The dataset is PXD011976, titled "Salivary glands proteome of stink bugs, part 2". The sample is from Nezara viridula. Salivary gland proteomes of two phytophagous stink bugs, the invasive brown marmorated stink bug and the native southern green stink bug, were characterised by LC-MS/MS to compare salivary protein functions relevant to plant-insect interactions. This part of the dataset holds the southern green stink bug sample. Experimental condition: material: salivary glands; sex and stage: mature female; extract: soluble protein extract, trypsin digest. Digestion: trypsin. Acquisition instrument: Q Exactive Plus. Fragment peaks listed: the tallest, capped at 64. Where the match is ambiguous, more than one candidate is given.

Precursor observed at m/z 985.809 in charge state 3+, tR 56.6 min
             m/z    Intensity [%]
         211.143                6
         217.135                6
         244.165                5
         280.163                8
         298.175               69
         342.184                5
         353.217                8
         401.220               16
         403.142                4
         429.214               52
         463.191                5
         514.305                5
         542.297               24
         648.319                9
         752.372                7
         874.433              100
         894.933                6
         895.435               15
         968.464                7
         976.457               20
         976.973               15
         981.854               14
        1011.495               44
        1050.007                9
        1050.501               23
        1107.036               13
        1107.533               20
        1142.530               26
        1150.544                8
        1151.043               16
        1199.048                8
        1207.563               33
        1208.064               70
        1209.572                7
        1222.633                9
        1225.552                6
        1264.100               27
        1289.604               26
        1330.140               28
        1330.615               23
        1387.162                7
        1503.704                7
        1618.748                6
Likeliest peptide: SPLMINSNFYGIDTLFMHPTTNQASR
Conf.: 99%
PTMs: none
Calculated mass: 2954.4055 Da
Protein match: carnitine O-palmitoyltransferase (NEZAVI_LOCUS5582, A0A9P0EF09)
Protein positions: 244-269
Organism: Nezara viridula
Neutral mass: 2954.405 Da
Stretches of unproven order: S1-L3, G11-I12, T14-L15, P19-R26
Marked peaks: y8 = 874.433, y9 = 1011.495, y10 = 1142.530, y11 = 1289.604, y13^2 = 752.372, y14 = 1618.748, y16^2 = 894.933, y17^2 = 976.457, y18^2 = 1050.007, y19^2 = 1107.036, y20^2 = 1150.544, y21^2 = 1207.563, y22^2 = 1264.100, b3 = 298.175, b4 = 429.214, b5 = 542.297, y21-17^2 = 1199.048, b3-18 = 280.163, a4 = 401.220, a5 = 514.305, internal PL = 211.143, internal PLM = 342.184, internal NSNF = 463.191, y19^2 isotope = 1107.533, y20^2 isotope = 1151.043, y21^2 isotope = 1208.064